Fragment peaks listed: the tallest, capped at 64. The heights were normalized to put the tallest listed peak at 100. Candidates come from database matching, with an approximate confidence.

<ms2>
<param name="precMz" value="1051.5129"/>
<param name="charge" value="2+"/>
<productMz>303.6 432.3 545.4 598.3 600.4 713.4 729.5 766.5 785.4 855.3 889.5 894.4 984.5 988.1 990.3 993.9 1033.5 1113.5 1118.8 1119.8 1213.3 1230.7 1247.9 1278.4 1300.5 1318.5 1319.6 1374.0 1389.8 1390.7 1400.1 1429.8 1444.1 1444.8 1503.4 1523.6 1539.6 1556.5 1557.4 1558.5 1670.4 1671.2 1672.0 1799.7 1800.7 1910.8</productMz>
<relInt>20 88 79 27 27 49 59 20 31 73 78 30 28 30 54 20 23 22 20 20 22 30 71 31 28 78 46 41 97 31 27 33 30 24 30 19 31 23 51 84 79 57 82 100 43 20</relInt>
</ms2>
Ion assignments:
mz,ion
432.3,y(3) +EQR
545.4,y(4) +L
729.5,y(6) +AL
889.5,y(7) +C(+57.02)
990.3,y(8) +T
1118.8,y(9) +Q
1247.9,y(10) +E
1318.5,y(11) +A
1389.8,y(12) +A
600.4,b(7)
713.4,b(8) +I
855.3,b(10) +AA
984.5,b(11) +E
1444.8,b(15)
1799.7,b(18) +LLE
766.5,b(9)-18
1910.8,b(19)-17
1319.6,y(11) isotope
1390.7,y(12) isotope
1800.7,b(18) isotope
Rank 1: AEADAAAIAAEQTC(+57.02)ALLEQR
Est. probability: 99%
Could also be: -
Cleavages seen: 12 of 19 | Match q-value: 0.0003 | Measured neutral mass: 2101.011 Da

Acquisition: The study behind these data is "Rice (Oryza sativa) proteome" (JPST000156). Sample: Oryza sativa. Conditions of this sample: material: undifferentiated cultured cells; extract: tryptic digest. Digestion of the proteins employed trypsin. Analysis was carried out on LTQ Orbitrap. MS2 resolution: low (0.5 m/z tolerance).